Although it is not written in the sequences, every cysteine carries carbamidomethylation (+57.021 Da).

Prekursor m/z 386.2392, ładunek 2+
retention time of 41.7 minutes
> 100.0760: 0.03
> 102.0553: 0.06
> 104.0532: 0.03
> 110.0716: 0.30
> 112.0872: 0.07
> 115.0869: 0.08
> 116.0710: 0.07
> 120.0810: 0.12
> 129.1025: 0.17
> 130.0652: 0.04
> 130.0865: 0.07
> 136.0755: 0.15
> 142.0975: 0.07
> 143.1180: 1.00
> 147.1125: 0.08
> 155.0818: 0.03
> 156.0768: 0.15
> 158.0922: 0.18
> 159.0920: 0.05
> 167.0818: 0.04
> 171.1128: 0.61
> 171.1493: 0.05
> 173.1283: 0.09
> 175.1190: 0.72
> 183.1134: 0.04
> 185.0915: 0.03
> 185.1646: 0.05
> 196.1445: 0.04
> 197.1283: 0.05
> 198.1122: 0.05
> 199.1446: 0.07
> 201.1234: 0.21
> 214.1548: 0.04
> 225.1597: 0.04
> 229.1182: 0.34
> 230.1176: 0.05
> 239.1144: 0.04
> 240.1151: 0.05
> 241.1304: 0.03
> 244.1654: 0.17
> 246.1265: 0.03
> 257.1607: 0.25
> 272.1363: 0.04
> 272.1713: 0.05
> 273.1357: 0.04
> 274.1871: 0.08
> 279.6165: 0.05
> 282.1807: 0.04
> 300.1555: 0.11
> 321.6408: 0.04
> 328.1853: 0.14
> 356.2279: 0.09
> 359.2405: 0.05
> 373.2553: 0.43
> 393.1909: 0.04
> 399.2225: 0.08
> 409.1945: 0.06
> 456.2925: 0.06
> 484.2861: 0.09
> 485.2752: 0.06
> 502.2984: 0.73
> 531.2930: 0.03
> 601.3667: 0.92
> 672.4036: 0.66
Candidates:
1) VAVEVVR (confident)
Modified residues: none | Molecular formula: C34H62N10O10 | Precursor error: -1.5 ppm | Explained intensity: 71% | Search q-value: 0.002 | Order not shown by the fragments: none
Explained peaks: 175.12 y1, 274.19 y2, 373.26 y3, 502.30 y4, 601.37 y5, 672.40 y6, 171.11 b2, 399.22 b4, 158.09 y1-NH3, 257.16 y2-NH3, 356.23 y3-NH3, 484.29 y4-H2O, 485.28 y4-NH3, 143.12 a2, 171.15 internal VV-CO, 199.14 internal VV, 201.12 internal VE-CO, 229.12 internal VE, 300.16 internal AVE, 328.19 internal VEV, 102.06 E immonium, 112.09 R-NH3 immonium

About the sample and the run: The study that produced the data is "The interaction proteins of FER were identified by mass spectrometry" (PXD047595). The sample derives from Arabidopsis thaliana. Sample conditions: genotype: FER-GFP transgenic; treatment: FER-GFP pull-down. Protein digestion was performed with trypsin. Which instrument and fragmentation? Q Exactive Plus and HCD.